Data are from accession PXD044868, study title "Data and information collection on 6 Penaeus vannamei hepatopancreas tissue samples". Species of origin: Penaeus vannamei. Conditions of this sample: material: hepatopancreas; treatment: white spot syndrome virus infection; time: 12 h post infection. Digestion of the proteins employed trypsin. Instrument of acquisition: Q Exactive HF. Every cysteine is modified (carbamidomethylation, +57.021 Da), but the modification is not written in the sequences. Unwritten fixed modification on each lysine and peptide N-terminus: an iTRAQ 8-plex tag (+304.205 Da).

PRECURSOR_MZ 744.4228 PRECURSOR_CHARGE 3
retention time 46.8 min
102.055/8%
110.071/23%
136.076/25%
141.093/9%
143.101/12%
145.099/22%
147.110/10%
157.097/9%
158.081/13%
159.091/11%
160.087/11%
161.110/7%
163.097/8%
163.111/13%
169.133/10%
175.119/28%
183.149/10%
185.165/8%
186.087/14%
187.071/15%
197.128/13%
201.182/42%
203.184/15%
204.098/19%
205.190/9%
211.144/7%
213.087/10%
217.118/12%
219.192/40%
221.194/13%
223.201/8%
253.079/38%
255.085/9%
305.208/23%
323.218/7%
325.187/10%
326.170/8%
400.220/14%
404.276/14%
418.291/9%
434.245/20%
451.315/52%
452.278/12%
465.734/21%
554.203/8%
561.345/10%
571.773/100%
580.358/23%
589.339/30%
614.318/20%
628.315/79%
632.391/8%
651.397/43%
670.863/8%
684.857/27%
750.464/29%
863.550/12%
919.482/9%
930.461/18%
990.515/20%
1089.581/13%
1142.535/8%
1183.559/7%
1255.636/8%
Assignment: FHPEDPDLLLVAEK [confident]
Mods: only the fixed ones
Elemental formula: C89[13C]14H163N23[15N]2O29
Error: +0.3 ppm
Share of listed intensity explained: 44%
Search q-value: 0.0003
Observed mass: 2230.247 Da
Residues the ladder does not order: P3-D5, P6-D7
Ions assigned:
- 102.055: E immonium
- 110.071: H immonium
- 213.087: internal DP
- 326.170: internal PDL
- 451.315: y1+
- 452.278: b1+
- 465.734: b5++
- 561.345: a2+
- 571.773: b7++
- 580.358: y2+
- 589.339: b2+
- 628.315: b8++
- 651.397: y3+
- 684.857: b9++
- 750.464: y4+
- 863.550: y5+
- 930.461: b5+
- 1142.535: b7+